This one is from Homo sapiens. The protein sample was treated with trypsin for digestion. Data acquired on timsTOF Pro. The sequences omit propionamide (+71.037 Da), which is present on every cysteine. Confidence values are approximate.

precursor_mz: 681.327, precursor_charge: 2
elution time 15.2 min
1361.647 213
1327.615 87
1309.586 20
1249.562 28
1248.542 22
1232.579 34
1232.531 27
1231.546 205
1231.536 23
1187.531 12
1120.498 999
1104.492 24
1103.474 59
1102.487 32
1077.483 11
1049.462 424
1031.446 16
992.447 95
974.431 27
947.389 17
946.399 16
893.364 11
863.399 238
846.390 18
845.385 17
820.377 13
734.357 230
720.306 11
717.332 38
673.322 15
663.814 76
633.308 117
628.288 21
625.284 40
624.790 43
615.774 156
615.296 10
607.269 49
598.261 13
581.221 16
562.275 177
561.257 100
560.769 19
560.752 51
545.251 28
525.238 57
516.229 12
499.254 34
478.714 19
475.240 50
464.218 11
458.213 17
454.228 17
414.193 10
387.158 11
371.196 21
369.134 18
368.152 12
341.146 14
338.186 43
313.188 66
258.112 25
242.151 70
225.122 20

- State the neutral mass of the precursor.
  Neutral mass: 1360.639 Da; formula: (m/z − 1.00728) × 2.

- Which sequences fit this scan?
  1. LQAGEETASHYR (confidence 0.99)

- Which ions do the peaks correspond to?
  b_2-NH3: 225.122
b_2: 242.151
b_3: 313.188
y_2: 338.186
y_3-NH3: 458.213
y_3: 475.240
b_5: 499.254
y_9-H2O++: 516.229
y_9++: 525.238
y_4-NH3: 545.251
y_10++: 560.752
y_4: 562.275
y_5-H2O: 615.296
y_11-H2O++: 615.774
y_11++: 624.790
b_6: 628.288
y_5: 633.308
y_6-NH3: 717.332
y_6: 734.357
y_7-H2O: 845.385
y_7-NH3: 846.390
y_7: 863.399
y_8-H2O: 974.431
y_8: 992.447
y_9-H2O: 1031.446
y_9: 1049.462
y_10-H2O: 1102.487
y_10-NH3: 1103.474
y_10: 1120.498
b_11: 1187.531
y_11-NH3: 1231.536
y_11-NH3 13C: 1232.531
y_11: 1248.542
precursor: 1361.647

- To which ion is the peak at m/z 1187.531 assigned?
  That's b_11 at m/z 1187.531, in other words the first 11 residues (LQAGEETASHY), charge 1+.

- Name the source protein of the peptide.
  Neurochondrin (NCDN, Q9UBB6), residues 707 to 718.